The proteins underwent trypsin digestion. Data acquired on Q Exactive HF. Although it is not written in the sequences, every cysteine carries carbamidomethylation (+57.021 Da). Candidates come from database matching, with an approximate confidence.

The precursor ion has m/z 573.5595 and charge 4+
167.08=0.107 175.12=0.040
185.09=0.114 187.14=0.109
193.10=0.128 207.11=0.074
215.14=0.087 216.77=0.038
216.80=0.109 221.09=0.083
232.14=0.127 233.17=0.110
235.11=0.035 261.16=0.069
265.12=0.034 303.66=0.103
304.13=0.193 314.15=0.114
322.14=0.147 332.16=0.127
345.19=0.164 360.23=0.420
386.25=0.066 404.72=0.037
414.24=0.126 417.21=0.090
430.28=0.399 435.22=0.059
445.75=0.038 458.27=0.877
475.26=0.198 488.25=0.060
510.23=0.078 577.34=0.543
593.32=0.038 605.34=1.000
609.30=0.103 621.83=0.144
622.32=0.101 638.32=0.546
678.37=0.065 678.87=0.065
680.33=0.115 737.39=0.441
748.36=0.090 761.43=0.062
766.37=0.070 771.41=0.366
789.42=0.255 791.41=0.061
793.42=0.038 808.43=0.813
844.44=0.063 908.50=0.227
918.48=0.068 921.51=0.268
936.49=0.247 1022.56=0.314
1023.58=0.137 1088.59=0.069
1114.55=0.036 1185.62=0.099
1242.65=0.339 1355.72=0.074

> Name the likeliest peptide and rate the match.
RSTIFPSFIGYTIAVYDGRK
Confidence: almost certain

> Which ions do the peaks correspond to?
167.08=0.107[int(PS-H2O)] 175.12=0.040[?]
185.09=0.114[int(PS)] 187.14=0.109[int(TI-CO)]
193.10=0.128[int(GY-CO)] 207.11=0.074[int(SF-CO)]
215.14=0.087[int(TI)] 216.77=0.038[?]
216.80=0.109[?] 221.09=0.083[int(GY)]
232.14=0.127[?] 233.17=0.110[int(IF-CO)]
235.11=0.035[int(SF)] 261.16=0.069[int(IF)]
265.12=0.034[int(YT)] 303.66=0.103[?]
304.13=0.193[int(GYT-H2O)] 314.15=0.114[int(FPS-H2O)]
322.14=0.147[int(GYT)] 332.16=0.127[int(FPS)]
345.19=0.164[b3] 360.23=0.420[y3]
386.25=0.066[?] 404.72=0.037[y7^2]
414.24=0.126[?] 417.21=0.090[?]
430.28=0.399[a4] 435.22=0.059[int(IGYT)]
445.75=0.038[?] 458.27=0.877[b4]
475.26=0.198[y4] 488.25=0.060[?]
510.23=0.078[?] 577.34=0.543[a5]
593.32=0.038[y10^2] 605.34=1.000[b5]
609.30=0.103[?] 621.83=0.144[y11^2]
622.32=0.101[?] 638.32=0.546[y5]
678.37=0.065[y12^2] 678.87=0.065[y12^2 isotope]
680.33=0.115[?] 737.39=0.441[y6]
748.36=0.090[?] 761.43=0.062[a7]
766.37=0.070[?] 771.41=0.366[b7-H2O]
789.42=0.255[b7] 791.41=0.061[?]
793.42=0.038[?] 808.43=0.813[y7]
844.44=0.063[?] 908.50=0.227[a8]
918.48=0.068[b8-H2O] 921.51=0.268[y8]
936.49=0.247[b8] 1022.56=0.314[y9]
1023.58=0.137[?] 1088.59=0.069[b10-H2O]
1114.55=0.036[?] 1185.62=0.099[y10]
1242.65=0.339[y11] 1355.72=0.074[y12]

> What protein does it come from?
Small ribosomal subunit protein uS19 (rpsS, A0AAX1K100), residues 37 to 56.